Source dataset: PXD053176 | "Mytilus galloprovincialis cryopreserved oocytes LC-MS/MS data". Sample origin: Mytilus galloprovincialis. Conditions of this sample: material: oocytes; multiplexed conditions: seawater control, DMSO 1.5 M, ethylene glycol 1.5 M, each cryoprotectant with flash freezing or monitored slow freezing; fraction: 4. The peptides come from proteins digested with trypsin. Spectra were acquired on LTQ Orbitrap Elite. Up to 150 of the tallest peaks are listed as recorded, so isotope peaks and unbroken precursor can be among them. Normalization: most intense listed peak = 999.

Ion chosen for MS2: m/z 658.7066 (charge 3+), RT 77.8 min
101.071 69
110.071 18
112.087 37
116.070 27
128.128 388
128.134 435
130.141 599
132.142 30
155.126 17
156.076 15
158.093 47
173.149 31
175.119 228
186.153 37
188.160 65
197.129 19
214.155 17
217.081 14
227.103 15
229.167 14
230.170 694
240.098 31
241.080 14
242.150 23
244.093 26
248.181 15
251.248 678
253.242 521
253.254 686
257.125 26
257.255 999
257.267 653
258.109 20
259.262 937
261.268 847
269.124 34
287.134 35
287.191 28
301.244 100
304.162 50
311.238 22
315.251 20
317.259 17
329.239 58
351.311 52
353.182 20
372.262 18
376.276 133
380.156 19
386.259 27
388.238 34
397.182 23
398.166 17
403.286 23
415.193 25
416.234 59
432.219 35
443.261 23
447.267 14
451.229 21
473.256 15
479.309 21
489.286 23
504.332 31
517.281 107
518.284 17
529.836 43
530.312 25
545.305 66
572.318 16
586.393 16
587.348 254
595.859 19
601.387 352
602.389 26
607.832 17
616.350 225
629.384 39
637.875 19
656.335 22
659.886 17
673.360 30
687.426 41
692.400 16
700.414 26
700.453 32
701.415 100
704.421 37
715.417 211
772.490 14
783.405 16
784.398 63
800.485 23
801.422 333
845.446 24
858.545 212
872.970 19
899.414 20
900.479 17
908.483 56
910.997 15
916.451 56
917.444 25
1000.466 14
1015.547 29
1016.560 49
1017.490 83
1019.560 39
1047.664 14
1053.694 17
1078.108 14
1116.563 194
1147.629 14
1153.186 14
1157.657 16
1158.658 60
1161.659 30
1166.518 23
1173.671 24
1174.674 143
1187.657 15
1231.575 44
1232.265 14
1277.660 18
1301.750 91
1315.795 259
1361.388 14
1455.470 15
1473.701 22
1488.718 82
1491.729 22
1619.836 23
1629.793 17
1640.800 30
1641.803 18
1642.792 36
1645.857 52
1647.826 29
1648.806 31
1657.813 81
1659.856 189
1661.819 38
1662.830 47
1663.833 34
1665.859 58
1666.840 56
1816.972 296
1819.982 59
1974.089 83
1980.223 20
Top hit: (tmt)-VGK(tmt)DVTDQQLQER
Match confidence: 0.99
Elemental formula: C78[13C]8H146N22[15N]2O28
Calculated mass: 1973.0947 Da
Mass error: +1.6 ppm
Intensity explained: 33%
Cleavages seen: 12 of 12
From protein: long-chain-fatty-acid--CoA ligase (MGAL_10B048638, A0A8B6BSQ7)
Protein positions: 407-419
Taxon: Mytilus galloprovincialis
Labelled peaks: 230.17 = intact tag, 130.14 = reporter, 128.13 = reporter, 128.13 = reporter, 801.42 = y6, 587.35 = b7^2+, 175.12 = y1, 858.55 = b4, 715.42 = b9^2+, 1116.56 = y9, 301.24 = a1, 1301.75 = b8, 1974.09 = p, 1017.49 = y8, 101.07 = imm(Q), 545.31 = y4, 784.40 = y6-NH3, 329.24 = b1, 916.45 = y7, 1645.86 = y12, 304.16 = y2, 158.09 = y1-NH3, 1231.58 = y10, 529.84 = b6^2+, 112.09 = imm(R-NH3), 287.13 = y2-NH3, 432.22 = y3, 673.36 = y5, 386.26 = b2, 415.19 = y3-NH3, 1173.67 = b7, 656.34 = y5-NH3, 479.31 = b5^2+, 899.41 = y7-NH3, 372.26 = b3^2+, 783.41 = y6-H2O, 1000.47 = y8-NH3